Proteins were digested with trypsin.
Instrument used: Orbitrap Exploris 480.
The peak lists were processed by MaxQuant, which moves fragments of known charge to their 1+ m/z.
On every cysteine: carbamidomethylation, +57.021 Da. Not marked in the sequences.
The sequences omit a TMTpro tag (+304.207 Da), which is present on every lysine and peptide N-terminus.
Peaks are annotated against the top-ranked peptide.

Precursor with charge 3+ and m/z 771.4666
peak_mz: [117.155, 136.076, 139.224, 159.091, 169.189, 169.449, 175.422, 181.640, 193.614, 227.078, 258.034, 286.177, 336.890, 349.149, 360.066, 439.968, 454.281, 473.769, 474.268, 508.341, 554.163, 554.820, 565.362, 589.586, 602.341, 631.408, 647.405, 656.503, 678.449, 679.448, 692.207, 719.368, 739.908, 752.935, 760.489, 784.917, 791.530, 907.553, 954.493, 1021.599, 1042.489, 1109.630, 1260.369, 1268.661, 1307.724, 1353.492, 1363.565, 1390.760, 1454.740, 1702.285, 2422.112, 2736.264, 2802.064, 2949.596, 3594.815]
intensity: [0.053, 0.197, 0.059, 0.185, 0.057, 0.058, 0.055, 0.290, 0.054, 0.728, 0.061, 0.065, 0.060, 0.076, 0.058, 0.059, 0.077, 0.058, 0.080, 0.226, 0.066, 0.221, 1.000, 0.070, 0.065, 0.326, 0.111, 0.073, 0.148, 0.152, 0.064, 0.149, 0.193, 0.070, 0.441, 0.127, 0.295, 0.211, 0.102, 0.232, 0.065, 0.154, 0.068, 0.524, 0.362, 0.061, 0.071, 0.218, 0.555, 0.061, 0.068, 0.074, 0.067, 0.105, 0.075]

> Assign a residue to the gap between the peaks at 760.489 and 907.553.
With a residue mass of 147.068, phenylalanine (F) matches the gap of 147.064.

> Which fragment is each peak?
508.341 [y2 +GK], 565.362 [y3 +G], 678.449 [y4 +I], 791.530 [y5 +I], 647.405 [b3 +QLT], 760.489 [b4 +I], 907.553 [b5 +F], 1021.599 [b6 +N], 1307.724 [b9 +SQA], 1390.760 [b10-H2O], 286.177 [internal ATI], 349.149 [internal FNS]

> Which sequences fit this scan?
QLTIFNSQATIIIGGK, 99%

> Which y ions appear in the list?
y2, y3, y4 and y5.